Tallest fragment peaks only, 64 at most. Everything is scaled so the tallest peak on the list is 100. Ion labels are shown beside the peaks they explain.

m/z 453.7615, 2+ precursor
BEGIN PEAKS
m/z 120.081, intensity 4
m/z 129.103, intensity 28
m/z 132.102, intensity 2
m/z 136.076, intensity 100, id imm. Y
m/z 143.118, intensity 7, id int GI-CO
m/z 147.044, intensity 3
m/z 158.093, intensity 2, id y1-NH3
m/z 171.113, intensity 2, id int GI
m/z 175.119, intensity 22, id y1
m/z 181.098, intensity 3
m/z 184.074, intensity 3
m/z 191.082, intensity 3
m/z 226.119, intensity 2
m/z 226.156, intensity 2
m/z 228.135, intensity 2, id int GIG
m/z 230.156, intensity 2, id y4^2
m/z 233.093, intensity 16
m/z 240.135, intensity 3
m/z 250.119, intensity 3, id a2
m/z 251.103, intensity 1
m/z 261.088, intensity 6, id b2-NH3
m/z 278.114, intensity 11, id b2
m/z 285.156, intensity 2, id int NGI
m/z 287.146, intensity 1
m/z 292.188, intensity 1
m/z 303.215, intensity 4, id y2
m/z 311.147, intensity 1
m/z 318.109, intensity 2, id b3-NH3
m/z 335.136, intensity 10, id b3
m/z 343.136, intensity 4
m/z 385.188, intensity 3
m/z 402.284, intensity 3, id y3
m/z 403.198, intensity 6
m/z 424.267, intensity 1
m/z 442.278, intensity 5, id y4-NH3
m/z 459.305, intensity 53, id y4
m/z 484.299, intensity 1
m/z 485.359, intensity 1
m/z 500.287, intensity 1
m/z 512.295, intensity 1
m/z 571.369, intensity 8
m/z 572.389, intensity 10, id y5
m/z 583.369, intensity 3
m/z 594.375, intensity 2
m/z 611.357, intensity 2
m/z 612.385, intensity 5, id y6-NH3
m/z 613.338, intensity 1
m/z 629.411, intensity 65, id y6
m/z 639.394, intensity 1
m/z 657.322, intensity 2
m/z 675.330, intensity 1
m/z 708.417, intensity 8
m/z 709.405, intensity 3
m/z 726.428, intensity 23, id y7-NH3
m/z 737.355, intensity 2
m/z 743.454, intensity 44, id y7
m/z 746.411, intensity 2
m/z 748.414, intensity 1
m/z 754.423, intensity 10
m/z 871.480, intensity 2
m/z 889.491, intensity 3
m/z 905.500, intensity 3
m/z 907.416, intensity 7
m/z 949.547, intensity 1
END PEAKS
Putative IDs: {"YNGIGVKR": "99%"}
Mods: none; Formula: C40H67N13O11; Matched intensity: 71%; Bonds covered: 7 of 7; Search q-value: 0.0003; Precursor neutral mass: 905.508 Da; Residues whose order the peaks leave open: none

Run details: Taxonomy: Homo sapiens. Conditions of this sample: material: lung tumor tissue; clinical group: non-small cell lung carcinoma; extract: MHC class I immunoprecipitation (W6/32), eluted peptides. Digestion protocol: none (no protease). Run on orbitrap.